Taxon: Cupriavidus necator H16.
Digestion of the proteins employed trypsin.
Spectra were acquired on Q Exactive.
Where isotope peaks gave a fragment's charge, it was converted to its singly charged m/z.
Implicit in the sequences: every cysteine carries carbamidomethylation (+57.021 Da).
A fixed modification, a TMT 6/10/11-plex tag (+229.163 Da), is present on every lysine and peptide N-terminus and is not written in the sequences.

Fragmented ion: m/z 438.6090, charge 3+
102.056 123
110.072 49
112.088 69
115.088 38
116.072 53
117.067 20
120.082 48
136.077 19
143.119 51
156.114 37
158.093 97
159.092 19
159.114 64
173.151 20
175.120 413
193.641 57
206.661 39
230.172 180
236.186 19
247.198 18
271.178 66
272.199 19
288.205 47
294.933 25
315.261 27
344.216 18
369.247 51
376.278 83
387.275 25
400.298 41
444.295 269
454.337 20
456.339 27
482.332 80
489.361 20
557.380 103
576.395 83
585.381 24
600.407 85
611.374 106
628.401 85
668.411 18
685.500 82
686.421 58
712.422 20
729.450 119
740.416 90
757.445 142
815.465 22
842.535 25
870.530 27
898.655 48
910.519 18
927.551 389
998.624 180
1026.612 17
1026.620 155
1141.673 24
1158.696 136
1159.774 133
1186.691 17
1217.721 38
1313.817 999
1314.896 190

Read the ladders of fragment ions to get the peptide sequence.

The uncharged mass of the precursor at m/z 438.6090 (3+) is 1312.805 Da.

y series, read from the C-terminus, beginning at water plus a proton (19.018):
y1 175.120: +156.102 = R
y2 288.205: +113.085 = L/I
y3 387.275: +99.070 = V
y4 444.295: +57.020 = G
y5 557.380: +113.085 = L/I
y6 686.421: +129.041 = E
y7 815.465: +129.044 = E
Taking the last y ion from MH+ leaves 498.35 = possibly L/I + R, after taking off the terminal +229.16

The b ions, taken from the N-terminus, build up from a proton (1.007):
b 628.401: +627.394 = a stretch of undetermined residues
b 757.445: +129.044 = E
b 870.530: +113.085 = L/I
b 927.551: +57.021 = G
b 1026.612: +99.061 = V
Last b -> MH+ - H2O (whole peptide): 269.19 = possibly L/I + R

So far the sequence reads <gap 498.35>EELGVLR, with masses in place of the unread parts. L is written for L/I.

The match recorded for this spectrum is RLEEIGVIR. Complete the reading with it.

498.35: [+229.1629]-RL, 498.348 by calculation
Calculated mass 1312.803 Da; observed 1312.805 Da.

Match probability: 99%
Interpreted peaks: 1313.817 -> parent, 175.120 -> y1, 927.551 -> b6, 444.295 -> y4, 230.172 -> cleaved tag, 998.624 -> a7, 757.445 -> b4, 102.056 -> E immonium, 729.450 -> a4, 611.374 -> b3-NH3, 557.380 -> y5, 158.093 -> y1-NH3, 740.416 -> b4-NH3, 628.401 -> b3, 600.407 -> a3, 482.332 -> b2-NH3, 112.088 -> R-NH3 immonium, 271.178 -> y2-NH3, 686.421 -> y6, 193.641 -> b1++, 288.205 -> y2, 870.530 -> b5, 842.535 -> a5, 387.275 -> y3, 815.465 -> y7, 668.411 -> y6-H2O, 910.519 -> b6-NH3, 1026.612 -> b7